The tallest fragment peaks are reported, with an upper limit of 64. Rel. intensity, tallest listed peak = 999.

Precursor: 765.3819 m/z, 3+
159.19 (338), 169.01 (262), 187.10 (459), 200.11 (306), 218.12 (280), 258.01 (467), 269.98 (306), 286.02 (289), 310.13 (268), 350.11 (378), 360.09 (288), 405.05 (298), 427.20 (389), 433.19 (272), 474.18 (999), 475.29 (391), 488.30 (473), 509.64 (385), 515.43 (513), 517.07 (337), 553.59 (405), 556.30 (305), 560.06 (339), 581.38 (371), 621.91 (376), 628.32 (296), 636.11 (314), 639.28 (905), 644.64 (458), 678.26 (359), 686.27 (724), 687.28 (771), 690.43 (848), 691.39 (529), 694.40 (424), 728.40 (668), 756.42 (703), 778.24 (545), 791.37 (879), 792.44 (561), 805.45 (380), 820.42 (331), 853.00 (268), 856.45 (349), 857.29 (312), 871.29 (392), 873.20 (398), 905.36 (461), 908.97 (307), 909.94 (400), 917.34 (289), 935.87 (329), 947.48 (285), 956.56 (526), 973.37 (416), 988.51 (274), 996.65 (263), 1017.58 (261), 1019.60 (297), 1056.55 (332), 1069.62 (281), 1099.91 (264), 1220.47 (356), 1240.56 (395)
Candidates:
  SRDDPN[Deamidated]GKFSDGLITPDFLAK (0.60)
Neutral mass: 2293.124 Da
Assigned peaks: 200.11 -> y2-H2O, 218.12 -> y2, 286.02 -> b5++, 474.18 -> b4, 475.29 -> b4 13C, 553.59 -> b10++, 639.28 -> b12++ or y12++, 686.27 -> b6, 690.43 -> y6, 791.37 -> y7, 792.44 -> y7 13C, 871.29 -> b8, 908.97 -> b17++, 1017.58 -> y9, 1220.47 -> b11

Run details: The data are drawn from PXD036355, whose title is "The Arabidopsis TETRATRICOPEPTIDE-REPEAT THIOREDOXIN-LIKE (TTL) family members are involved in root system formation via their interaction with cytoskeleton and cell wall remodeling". The sample material stems from Arabidopsis thaliana. Protease: trypsin. Run on Orbitrap Fusion. The fragment scans are low resolution (about ±0.5 m/z).